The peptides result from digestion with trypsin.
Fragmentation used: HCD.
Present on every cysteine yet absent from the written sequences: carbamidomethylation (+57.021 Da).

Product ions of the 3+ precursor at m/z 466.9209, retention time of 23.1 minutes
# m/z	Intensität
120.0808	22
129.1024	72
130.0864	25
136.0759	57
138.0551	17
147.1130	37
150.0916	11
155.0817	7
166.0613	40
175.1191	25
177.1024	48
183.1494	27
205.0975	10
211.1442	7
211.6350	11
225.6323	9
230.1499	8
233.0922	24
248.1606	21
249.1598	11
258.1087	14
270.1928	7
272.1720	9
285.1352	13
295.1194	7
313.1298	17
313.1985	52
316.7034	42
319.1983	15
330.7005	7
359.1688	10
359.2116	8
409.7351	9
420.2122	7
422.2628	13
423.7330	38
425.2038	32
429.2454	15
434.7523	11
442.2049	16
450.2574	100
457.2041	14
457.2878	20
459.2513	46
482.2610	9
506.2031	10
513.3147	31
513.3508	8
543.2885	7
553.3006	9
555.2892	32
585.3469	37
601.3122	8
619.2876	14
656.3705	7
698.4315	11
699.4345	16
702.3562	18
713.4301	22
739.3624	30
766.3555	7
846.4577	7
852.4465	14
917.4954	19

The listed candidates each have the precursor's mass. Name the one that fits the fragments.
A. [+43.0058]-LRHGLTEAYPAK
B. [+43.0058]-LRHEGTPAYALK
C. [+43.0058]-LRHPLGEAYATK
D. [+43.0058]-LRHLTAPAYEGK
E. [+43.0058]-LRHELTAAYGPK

The answer is C.

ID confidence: confident, 99%
Annotated peaks:
- 450.2574: b3
- 129.1024: a1
- 136.0759: immonium Y
- 313.1985: b2
- 459.2513: b8²⁺
- 423.7330: b7²⁺
- 147.1130: y1
- 739.3624: y7
- 183.1494: PL-CO internal
- 130.0864: y1-NH3
- 248.1606: y2
- 917.4954: b8
- 319.1983: y3
- 852.4465: y8
- 258.1087: GEA internal
- 422.2628: a3
- 225.6323: b3²⁺
- 482.2610: y4
- 553.3006: y5
- 359.2116: b6²⁺
- 230.1499: y2-H2O
- 330.7005: b5²⁺
- 211.1442: PL internal
- 846.4577: b7